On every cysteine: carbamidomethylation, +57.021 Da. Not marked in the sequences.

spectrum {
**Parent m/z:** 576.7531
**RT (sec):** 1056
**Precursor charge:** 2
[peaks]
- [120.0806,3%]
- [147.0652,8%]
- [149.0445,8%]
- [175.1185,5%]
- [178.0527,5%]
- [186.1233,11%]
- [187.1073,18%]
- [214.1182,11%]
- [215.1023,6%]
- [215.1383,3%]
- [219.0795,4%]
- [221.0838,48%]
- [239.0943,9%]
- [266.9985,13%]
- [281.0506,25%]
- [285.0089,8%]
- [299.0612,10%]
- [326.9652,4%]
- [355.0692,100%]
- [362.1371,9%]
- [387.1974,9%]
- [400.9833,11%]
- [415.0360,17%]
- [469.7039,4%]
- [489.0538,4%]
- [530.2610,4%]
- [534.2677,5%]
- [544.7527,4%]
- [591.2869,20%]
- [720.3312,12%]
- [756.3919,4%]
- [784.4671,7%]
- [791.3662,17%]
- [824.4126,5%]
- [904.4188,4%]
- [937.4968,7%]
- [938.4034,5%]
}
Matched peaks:
175.1185: y(1) +R
387.1974: y(3) +PD
534.2677: y(4) +F
591.2869: y(5) +G
720.3312: y(6) +E
791.3662: y(7) +A
938.4034: y(8) +M(+15.99)
469.7039: y(8) 2+
215.1023: b(2) +DV
362.1371: b(3) +M(+15.99)
187.1073: a(2)
544.7527: precursor-CH4SO 2+
120.0806: immonium F
Peptide: DVM(+15.99)AEGFPDR
ID confidence: 99%
Matched intensity: 26%
Bond coverage: 7 of 9
Neutral mass: 1151.492 Da
Order taken from the database: D1-V2, P8-D9

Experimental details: Recorded for this sample: material: biological traces on historical clothing; extract: SDS-PAGE single band, trypsin digest. The proteins had been digested by trypsin. Spectra were acquired on Orbitrap Astral.